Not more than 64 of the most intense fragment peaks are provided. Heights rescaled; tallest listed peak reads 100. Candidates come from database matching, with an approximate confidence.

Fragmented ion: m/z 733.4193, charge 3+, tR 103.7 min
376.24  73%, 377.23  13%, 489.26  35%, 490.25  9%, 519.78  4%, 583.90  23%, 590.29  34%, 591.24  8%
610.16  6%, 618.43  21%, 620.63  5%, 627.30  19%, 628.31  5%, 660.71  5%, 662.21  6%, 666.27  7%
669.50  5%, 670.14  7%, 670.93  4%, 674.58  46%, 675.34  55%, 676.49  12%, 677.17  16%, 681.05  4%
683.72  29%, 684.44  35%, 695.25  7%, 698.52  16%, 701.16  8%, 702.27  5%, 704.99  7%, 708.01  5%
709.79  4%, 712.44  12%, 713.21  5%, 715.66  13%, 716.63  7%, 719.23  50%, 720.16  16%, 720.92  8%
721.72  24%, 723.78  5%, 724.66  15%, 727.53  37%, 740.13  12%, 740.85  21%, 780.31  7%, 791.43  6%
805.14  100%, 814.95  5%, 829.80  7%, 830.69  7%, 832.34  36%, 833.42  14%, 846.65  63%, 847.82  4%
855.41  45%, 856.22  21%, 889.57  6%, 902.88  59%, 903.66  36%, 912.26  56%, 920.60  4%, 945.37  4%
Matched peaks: 805.14 = b_12²⁺, 376.24 = y_1, 912.26 = b_14²⁺, 719.23 = y_4, 855.41 = b_13²⁺, 727.53 = precursor-H2O³⁺, 832.34 = y_5, 489.26 = y_2, 590.29 = y_3, 683.72 = b_10²⁺, 583.90 = b_8²⁺, 618.43 = b_9-H2O²⁺, 740.85 = b_11²⁺, 627.30 = b_9²⁺, 720.16 = y_4 13C, 833.42 = y_5 13C, 377.23 = y_1 13C, 490.25 = y_2 13C, 591.24 = y_3 13C, 945.37 = y_6, 519.78 = b_7²⁺
Putative peptide: [TMT6plex]-N[Deamidated]EHNSILQSLLETLK[TMT6plex]
Confidence: low
Not ruled out: [TMT6plex]-NEHN[Deamidated]SILQSLLETLK[TMT6plex] - low
Taxon: Mus musculus
Measured neutral mass: 2197.236 Da

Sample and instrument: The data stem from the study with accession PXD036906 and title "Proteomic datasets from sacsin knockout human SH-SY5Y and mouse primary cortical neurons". This sample is of Mus musculus origin. The study asks how loss of sacsin, the protein mutated in the inherited cerebellar ataxia ARSACS, causes cellular deficits. Sacsin knockout and wild type human SH-SY5Y cells and mouse primary cortical neurons were profiled by proteome, phosphoproteome, kinome and surfaceome analyses. The single run here is a TMT-multiplexed primary neuron proteome search result that combines both genotypes. Digestion protease: trypsin. Peptide fragmentation: CID. Expect fragment mass errors of up to 0.5 m/z.